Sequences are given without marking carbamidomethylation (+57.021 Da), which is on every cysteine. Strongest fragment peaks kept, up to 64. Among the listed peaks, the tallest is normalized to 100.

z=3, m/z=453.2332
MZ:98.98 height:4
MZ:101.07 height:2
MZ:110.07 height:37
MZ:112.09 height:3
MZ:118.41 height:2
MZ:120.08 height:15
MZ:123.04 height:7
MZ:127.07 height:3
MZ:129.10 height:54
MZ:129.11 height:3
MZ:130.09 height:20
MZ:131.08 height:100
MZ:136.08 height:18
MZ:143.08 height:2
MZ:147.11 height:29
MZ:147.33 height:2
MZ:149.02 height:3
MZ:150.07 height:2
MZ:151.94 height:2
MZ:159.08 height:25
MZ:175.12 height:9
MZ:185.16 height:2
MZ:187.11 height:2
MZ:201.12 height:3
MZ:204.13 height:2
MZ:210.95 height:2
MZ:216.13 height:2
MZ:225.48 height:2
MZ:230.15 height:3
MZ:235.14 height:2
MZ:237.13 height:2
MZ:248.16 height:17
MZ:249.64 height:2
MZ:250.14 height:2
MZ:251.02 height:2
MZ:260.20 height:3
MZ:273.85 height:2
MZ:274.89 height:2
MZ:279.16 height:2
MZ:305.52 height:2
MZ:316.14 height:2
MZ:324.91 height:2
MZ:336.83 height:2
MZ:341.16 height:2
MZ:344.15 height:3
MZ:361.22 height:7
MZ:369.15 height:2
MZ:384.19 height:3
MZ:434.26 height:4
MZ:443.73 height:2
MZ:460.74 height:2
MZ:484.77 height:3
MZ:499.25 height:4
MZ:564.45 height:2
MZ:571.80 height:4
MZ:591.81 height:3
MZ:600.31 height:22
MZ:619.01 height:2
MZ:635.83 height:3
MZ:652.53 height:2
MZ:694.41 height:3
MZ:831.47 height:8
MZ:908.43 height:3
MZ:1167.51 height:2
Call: SAGSSHHFLSVTK, very high, 99%
Mods: none; Error: -0.6 ppm; Backbone bonds with an ion: 9 of 12; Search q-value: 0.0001; Protein's organism: Aliivibrio salmonicida; Order not fixed by the main ion series: F8-L9, S10-V11
Assigned peaks: immonium H = 110.07; immonium F = 120.08; y1-H2O = 129.10; y1-NH3 = 130.09; a2 = 131.08; y1 = 147.11; b2 = 159.08; internal SV = 187.11; internal LS = 201.12; y2-H2O = 230.15; y2 = 248.16; internal GSSH = 369.15; y4 = 434.26; y8++ = 484.77; y10++ = 571.80; y11++ = 600.31; y12++ = 635.83; y6 = 694.41; y7 = 831.47

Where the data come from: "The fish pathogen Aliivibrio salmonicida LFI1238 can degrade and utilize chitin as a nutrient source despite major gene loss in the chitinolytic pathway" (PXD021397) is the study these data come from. The material is from Aliivibrio salmonicida LFI1238. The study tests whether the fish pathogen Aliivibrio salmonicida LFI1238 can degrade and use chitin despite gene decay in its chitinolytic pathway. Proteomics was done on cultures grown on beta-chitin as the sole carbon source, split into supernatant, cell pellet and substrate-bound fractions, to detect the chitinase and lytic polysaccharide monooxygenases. Conditions of this sample: strain: LFI1238; medium: minimal medium with 1% beta-chitin as sole carbon source; time: mid-exponential phase. Enzyme used for proteolysis: trypsin. Acquisition details: instrument Q Exactive, fragmentation HCD.